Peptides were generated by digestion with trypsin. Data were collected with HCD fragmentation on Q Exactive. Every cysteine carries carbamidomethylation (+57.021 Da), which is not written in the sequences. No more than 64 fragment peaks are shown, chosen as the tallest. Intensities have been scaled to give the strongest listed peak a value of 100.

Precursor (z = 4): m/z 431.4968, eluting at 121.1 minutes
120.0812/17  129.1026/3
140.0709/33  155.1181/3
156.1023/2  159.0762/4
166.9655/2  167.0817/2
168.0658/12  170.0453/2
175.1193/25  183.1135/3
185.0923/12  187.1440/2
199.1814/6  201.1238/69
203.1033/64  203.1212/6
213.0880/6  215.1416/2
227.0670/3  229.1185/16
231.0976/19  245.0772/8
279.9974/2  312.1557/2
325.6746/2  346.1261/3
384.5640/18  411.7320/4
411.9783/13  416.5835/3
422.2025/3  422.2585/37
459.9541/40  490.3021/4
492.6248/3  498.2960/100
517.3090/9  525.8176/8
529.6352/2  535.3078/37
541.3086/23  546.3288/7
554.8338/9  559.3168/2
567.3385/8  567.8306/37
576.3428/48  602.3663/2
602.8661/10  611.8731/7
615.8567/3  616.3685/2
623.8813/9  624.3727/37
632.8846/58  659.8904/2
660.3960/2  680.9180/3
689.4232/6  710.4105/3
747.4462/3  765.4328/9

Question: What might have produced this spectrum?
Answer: TEDIITAIRHLRER
Confidence: near certain, 99%

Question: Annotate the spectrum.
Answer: y12^3+ = 498.2960, int. DI-CO = 201.1238, a2 = 203.1033, y10^2+ = 632.8846, y9^2+ = 576.3428, y11^3+ = 459.9541, y10^3+ = 422.2585, y9-NH3^2+ = 567.8306, y10-NH3^2+ = 624.3727, y1 = 175.1193, y13^3+ = 541.3086, b2 = 231.0976, y9^3+ = 384.5640, int. DI = 229.1185, y10-H2O^2+ = 623.8813, y8-NH3^2+ = 517.3090, y8^2+ = 525.8176, y9-H2O^2+ = 567.3385, int. ED = 245.0772, y11^2+ = 689.4232, b2-H2O = 213.0880, y7^2+ = 490.3021, int. ED-H2O = 227.0670, y5 = 710.4105, y11-NH3^2+ = 680.9180, b3 = 346.1261, int. IT = 215.1416, int. IT-CO = 187.1440

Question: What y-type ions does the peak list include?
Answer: y1, y5, y7, y8, y9, y10, y11, y12 and y13.

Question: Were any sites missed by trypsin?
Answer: 2, on the C-terminal side of R9 and R12.

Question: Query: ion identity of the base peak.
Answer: Peak at m/z 498.2960, assigned y12^3+: the last 12 residues (DIITAIRHLRER), charge 3+.

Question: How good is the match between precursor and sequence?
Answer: Calculated m/z 431.4957 implies an error of +2.6 ppm.